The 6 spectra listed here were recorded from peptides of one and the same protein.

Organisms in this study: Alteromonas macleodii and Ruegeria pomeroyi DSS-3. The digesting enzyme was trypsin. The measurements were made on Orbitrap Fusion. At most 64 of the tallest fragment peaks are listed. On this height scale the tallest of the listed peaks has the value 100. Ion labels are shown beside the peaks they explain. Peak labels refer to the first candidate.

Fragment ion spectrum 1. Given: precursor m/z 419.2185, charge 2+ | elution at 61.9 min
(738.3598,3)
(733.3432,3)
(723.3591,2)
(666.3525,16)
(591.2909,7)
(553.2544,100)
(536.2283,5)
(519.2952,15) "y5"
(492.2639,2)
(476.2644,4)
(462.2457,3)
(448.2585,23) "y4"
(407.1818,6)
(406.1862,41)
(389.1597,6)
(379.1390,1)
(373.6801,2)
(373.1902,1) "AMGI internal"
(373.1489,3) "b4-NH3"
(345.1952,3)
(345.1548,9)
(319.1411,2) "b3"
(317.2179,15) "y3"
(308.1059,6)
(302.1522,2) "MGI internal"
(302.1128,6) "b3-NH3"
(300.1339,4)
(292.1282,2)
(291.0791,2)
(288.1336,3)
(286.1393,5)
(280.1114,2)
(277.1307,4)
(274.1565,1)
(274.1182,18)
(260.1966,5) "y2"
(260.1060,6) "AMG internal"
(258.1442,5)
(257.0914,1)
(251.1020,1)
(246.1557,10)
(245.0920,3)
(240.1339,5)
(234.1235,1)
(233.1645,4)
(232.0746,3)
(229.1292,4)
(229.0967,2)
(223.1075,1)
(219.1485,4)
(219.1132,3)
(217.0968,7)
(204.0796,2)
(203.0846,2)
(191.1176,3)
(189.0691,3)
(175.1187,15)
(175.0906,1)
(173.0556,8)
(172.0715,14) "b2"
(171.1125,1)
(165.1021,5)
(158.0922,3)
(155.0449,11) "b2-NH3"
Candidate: GNFAMGIK, 0.99
Probably co-isolated: DGLFC[Carbamidomethyl]AR/2 at m/z 419.70, with 173.0556 (b2) | 175.1187 (y1) | 246.1557 (y2) | 286.1393 (b3) | 406.1862 (y3) | 553.2544 (y4) | 723.3591 (y6)

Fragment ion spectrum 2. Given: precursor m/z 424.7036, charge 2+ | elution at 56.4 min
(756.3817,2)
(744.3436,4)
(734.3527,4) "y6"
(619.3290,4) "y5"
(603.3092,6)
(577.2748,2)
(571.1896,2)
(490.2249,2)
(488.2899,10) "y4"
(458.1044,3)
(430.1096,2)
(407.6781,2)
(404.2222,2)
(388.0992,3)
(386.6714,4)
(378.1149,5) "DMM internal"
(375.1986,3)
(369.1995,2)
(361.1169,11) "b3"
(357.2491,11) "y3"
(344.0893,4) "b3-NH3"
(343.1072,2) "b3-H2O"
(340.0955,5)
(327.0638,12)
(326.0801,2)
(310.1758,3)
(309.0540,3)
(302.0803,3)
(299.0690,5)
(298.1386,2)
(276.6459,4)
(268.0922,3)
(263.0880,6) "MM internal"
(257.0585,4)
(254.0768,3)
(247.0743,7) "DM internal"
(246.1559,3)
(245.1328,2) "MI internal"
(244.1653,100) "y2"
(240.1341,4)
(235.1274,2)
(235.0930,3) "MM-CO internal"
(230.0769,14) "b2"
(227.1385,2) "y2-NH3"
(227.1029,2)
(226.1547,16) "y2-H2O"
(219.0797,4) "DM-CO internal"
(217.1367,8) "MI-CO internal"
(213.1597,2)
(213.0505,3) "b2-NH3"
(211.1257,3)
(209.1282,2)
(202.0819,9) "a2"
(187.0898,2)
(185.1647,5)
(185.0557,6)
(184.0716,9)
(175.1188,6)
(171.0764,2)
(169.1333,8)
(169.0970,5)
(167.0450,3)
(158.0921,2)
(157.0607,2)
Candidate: NDMMIPK, 0.99

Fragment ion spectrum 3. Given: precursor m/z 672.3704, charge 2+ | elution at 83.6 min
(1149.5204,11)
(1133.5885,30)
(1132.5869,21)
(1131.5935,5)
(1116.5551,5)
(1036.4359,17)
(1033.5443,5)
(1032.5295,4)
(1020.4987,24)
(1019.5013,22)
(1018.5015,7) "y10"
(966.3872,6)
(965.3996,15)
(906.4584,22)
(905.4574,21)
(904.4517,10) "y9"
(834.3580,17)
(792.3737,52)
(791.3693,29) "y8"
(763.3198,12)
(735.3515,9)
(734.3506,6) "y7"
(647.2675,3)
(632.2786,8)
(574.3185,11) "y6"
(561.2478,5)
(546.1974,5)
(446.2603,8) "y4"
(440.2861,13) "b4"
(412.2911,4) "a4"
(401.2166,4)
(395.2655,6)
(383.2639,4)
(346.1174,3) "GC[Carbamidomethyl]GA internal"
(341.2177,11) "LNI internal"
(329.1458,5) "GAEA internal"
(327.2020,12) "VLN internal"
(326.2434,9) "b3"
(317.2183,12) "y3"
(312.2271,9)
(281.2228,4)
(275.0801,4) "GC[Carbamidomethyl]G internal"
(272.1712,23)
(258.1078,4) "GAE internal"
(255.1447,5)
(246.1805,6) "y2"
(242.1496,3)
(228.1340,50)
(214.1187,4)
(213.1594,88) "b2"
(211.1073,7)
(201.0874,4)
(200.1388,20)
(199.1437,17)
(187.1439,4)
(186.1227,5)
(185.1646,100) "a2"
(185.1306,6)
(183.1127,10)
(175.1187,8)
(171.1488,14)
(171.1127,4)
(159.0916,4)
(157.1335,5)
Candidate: IVLNIGC[Carbamidomethyl]GAEAVK, 0.99

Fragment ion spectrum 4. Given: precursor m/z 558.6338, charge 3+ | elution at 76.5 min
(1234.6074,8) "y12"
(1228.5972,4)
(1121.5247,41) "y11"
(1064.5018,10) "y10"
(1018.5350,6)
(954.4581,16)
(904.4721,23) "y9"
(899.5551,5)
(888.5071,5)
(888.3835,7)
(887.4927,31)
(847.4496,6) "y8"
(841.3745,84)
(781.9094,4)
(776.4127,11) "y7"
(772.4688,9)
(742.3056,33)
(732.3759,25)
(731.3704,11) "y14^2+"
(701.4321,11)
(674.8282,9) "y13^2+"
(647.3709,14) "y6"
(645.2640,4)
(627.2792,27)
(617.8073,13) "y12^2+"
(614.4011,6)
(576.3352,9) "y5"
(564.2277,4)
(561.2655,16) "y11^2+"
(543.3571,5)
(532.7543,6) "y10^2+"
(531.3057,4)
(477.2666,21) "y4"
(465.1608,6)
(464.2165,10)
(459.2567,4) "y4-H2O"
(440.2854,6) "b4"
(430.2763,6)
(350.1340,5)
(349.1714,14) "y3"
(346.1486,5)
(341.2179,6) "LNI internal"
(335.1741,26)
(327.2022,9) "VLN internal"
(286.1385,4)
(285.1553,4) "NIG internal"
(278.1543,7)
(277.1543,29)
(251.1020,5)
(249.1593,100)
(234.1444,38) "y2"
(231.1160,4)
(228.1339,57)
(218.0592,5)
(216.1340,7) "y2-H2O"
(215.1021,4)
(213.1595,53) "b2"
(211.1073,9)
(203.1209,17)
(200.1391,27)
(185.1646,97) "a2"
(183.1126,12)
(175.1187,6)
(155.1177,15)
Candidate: IVLNIGC[Carbamidomethyl]GAEAVKDSK, 0.99
Probably co-isolated: VMDASAIALAR/2 at m/z 559.30, with 175.1187 (y1) | 231.1160 (b2) | 430.2763 (y4) | 543.3571 (y5) | 614.4011 (y6) | 701.4321 (y7) | 772.4688 (y8) | 887.4927 (y9) | 1018.5350 (y10)

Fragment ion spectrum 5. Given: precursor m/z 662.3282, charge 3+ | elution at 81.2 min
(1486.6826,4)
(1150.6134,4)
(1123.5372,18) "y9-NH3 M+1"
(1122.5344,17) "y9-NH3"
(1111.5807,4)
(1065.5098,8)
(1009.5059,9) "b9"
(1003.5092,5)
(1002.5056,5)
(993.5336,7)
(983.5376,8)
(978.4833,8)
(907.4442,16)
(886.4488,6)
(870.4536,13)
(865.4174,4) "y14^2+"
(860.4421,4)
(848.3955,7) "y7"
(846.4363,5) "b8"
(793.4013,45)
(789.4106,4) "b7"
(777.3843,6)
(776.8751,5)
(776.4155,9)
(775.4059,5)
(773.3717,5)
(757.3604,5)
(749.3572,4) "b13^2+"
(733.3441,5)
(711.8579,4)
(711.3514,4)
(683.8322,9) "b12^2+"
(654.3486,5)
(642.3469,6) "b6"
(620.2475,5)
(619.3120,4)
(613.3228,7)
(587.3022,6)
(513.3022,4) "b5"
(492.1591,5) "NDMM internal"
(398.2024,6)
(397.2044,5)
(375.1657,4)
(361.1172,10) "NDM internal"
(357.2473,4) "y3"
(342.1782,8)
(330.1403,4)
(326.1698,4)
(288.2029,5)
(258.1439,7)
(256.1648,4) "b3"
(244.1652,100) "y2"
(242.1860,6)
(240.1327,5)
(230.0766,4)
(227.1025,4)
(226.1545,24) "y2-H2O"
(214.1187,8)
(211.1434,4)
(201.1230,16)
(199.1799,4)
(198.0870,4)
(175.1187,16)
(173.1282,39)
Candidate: AALKEEFGYKNDMMIPK, 0.90
Probably co-isolated: SLGSANPYNMIR/2 at m/z 661.83, with 175.1187 (y1) | 201.1230 (b2) | 258.1439 (b3) | 288.2029 (y2) | 793.4013 (y6) | 907.4442 (y7) | 978.4833 (y8) | 1065.5098 (y9)

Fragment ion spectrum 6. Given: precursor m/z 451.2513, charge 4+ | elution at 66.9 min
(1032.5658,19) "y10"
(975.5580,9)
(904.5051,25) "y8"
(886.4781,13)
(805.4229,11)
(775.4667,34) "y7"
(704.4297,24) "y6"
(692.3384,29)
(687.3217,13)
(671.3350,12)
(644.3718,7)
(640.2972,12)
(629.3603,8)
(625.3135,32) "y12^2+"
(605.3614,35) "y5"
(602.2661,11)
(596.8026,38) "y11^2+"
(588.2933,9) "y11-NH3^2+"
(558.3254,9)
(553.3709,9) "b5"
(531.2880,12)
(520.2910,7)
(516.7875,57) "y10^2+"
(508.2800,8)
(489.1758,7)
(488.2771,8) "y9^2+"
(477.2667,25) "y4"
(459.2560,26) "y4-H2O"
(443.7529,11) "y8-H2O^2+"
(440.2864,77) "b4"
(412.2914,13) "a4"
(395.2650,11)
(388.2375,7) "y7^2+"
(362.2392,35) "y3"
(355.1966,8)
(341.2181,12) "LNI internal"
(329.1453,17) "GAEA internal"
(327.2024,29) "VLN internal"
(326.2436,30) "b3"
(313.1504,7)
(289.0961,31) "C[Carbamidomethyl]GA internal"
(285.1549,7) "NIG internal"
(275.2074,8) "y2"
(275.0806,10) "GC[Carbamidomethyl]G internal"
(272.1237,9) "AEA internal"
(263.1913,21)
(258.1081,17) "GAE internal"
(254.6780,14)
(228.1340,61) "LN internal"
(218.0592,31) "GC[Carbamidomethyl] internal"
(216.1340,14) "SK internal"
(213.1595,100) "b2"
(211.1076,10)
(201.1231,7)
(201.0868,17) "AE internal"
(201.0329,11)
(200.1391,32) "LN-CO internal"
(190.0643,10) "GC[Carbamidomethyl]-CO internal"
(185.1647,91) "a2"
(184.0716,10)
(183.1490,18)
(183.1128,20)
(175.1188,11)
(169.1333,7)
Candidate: IVLNIGC[Carbamidomethyl]GAEAVKDSKK, 0.99

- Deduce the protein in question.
  Large ribosomal subunit protein uL5 (rplE, Q5LW46, Ruegeria pomeroyi).

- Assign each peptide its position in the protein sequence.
  AALKEEFGYKNDMMIPK (21-37), NDMMIPK (31-37), IVLNIGCGAEAVK (41-53), IVLNIGCGAEAVKDSK (41-56), IVLNIGCGAEAVKDSKK (41-57), GNFAMGIK (133-140).

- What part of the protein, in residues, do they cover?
  23% coverage, from 42 of 186 residues.